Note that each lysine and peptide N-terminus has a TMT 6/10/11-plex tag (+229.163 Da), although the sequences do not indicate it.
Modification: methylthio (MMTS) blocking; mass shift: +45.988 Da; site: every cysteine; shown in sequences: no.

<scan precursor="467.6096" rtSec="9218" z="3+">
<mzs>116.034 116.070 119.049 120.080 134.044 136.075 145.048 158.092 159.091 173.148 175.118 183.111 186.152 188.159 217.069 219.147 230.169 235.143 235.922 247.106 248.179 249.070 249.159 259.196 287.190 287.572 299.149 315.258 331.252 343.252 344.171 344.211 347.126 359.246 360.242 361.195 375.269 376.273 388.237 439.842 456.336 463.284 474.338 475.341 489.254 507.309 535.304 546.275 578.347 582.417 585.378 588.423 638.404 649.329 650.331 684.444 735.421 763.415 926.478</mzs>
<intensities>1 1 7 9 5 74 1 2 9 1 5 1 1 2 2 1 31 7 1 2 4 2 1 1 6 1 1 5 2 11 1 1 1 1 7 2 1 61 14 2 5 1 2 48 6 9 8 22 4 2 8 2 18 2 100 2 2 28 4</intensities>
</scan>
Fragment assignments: 376.27 is y1+ +K, 475.34 is y2+ +V, 638.40 is y3+ +Y, 287.19 is b1+ +G, 388.24 is b2+ +T, 535.30 is b3+ +F, 650.33 is b4+ +D, 763.42 is b5+ +I, 926.48 is b6+ +Y, 359.25 is y1-NH3+, 259.20 is a1+, 360.24 is a2+, 507.31 is a3+, 735.42 is a5+, 120.08 is imm. F, 136.08 is imm. Y, 230.17 is tag ion
Sequence: GTFDIYVK
Confidence: secure
Modified residues: only the fixed ones | Chemical formula: C61[13C]8H107N11[15N]2O17 | Precursor mass error: -3.4 ppm | Bond coverage: 7 of 7 | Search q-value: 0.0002 | Observed mass: 1399.807 Da | Order not fixed by the main ion series: none

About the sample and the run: The study's record names Mus musculus and Rattus norvegicus. The digest was prepared with trypsin. The peptides were measured on Q Exactive HF.